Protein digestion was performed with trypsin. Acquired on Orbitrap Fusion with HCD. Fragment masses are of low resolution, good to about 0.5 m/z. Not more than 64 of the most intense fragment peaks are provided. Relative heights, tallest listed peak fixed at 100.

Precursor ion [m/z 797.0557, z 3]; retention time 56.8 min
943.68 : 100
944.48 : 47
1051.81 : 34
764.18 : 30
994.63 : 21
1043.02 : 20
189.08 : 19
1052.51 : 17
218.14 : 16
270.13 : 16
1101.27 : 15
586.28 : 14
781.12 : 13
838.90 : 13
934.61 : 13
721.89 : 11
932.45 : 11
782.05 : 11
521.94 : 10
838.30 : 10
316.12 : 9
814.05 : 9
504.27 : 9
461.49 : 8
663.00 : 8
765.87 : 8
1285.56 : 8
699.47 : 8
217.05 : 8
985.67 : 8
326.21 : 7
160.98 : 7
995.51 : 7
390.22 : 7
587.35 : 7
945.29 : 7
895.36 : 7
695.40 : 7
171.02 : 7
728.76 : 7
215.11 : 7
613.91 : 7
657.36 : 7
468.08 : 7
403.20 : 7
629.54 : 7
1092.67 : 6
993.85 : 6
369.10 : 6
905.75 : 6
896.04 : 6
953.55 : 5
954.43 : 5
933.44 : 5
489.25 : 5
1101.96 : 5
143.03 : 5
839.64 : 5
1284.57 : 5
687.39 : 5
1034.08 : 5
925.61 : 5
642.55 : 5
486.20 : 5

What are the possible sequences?
STVDTPIDYLNTHGTSTPVGDAK
Confidence: secure, 99%

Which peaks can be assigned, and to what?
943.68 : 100 y_18++
944.48 : 47 ?
1051.81 : 34 y_20++
764.18 : 30 ?
994.63 : 21 ?
1043.02 : 20 ?
189.08 : 19 b_2
1052.51 : 17 y_11-NH3
218.14 : 16 y_2
270.13 : 16 b_3-H2O
1101.27 : 15 y_21++
586.28 : 14 y_6
781.12 : 13 y_15++
838.90 : 13 y_16++
934.61 : 13 y_18-H2O++
721.89 : 11 ?
932.45 : 11 y_10
782.05 : 11 ?
521.94 : 10 ?
838.30 : 10 ?
316.12 : 9 y_3-NH3
814.05 : 9 ?
504.27 : 9 b_5
461.49 : 8 ?
663.00 : 8 y_19+++
765.87 : 8 ?
1285.56 : 8 ?
699.47 : 8 y_14++
217.05 : 8 ?
985.67 : 8 ?
326.21 : 7 ?
160.98 : 7 ?
995.51 : 7 ?
390.22 : 7 y_4
587.35 : 7 y_6 13C
945.29 : 7 ?
895.36 : 7 ?
695.40 : 7 ?
171.02 : 7 b_2-H2O
728.76 : 7 ?
215.11 : 7 ?
613.91 : 7 ?
657.36 : 7 ?
468.08 : 7 ?
403.20 : 7 b_4
629.54 : 7 ?
1092.67 : 6 ?
993.85 : 6 ?
369.10 : 6 ?
905.75 : 6 ?
896.04 : 6 ?
953.55 : 5 ?
954.43 : 5 ?
933.44 : 5 y_10 13C
489.25 : 5 y_5
1101.96 : 5 ?
143.03 : 5 ?
839.64 : 5 ?
1284.57 : 5 y_13
687.39 : 5 y_7
1034.08 : 5 ?
925.61 : 5 ?
642.55 : 5 ?
486.20 : 5 b_5-H2O

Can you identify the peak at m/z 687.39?
Identity of m/z 687.39: y_7 - the last 7 residues (TPVGDAK), charge 1+.

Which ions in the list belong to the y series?
y2, y4, y5, y6, y7, y10, y13, y14, y15, y16, y18, y19, y20 and y21.

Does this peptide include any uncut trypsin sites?
No site was missed.

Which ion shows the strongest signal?
The m/z 943.68 peak is y_18++, meaning the last 18 residues (PIDYLNTHGTSTPVGDAK), charge 2+.